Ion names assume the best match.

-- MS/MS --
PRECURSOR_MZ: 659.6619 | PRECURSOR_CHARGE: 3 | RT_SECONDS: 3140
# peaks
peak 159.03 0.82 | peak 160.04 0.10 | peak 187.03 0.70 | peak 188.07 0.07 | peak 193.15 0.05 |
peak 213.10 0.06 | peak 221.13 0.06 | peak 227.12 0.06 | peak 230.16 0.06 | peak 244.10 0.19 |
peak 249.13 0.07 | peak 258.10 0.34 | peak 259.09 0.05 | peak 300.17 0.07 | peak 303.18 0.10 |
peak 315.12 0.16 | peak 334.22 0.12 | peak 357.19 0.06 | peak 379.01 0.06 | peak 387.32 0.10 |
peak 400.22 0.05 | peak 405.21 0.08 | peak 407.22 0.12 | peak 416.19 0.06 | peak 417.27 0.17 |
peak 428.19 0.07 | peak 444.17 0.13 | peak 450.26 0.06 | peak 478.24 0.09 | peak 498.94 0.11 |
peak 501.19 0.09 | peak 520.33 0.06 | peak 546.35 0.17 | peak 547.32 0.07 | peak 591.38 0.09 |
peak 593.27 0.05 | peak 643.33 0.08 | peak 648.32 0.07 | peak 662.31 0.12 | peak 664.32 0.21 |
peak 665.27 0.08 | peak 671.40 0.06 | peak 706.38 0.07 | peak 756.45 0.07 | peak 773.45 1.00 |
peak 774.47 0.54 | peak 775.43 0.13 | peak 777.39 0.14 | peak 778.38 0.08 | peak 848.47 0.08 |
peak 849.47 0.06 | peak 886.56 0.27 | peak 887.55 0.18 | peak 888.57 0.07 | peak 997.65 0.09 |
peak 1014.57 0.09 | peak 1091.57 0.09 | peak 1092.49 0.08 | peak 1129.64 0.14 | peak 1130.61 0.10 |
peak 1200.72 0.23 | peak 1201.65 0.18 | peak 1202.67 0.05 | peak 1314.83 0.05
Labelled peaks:
303.18  y3 +GVK
417.27  y4 +N
546.35  y5 +E
773.45  y7 +LN
387.32  y7 2+
886.56  y8 +I
1014.57  y9 +Q
1129.64  y10 +D
1200.72  y11 +A
187.03  b2 +DA
258.10  b3 +A
444.17  b4 +W
501.19  b5 +G
664.32  b6 +Y
777.39  b7 +I
848.47  b8 +A
1091.57  b10 +DQ
400.22  y4-NH3
643.33  y6-NH3
756.45  y7-NH3
498.94  y9-H2O 2+
230.16  a3
416.19  a4
159.03  imm W
547.32  y5 isotope
665.27  b6 isotope
774.47  y7 isotope
778.38  b7 isotope
849.47  b8 isotope
887.55  y8 isotope
1092.49  b10 isotope
1130.61  y10 isotope
1201.65  y11 isotope
Suggested sequence: DAAWGYIADQILNENGVK
Posterior probability: 99%
Modified residues: none
Formula: C88H133N23O29
Calculated monoisotopic mass: 1975.9640 Da
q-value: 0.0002
Source protein: Extracellular solute-binding protein family 1 (Ccel_2112, B8I424)
Protein's organism: Ruminiclostridium cellulolyticum
Precursor neutral mass: 1975.964 Da

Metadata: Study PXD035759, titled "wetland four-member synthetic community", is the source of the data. Experimental condition: organism: Ruminiclostridium cellulolyticum + Desulfovibrio vulgaris + Methanospirillum hungatei + Methanosaeta concilii; strain: H10 + Hildenborough + JF-1 + GP6; material: cells (quad-culture cell pellet); medium: modified VM medium with 10 g/L cellulose. Proteins were digested with trypsin. Run on LTQ Orbitrap Elite, fragmented with HCD. MS2 resolution: low (0.5 m/z tolerance).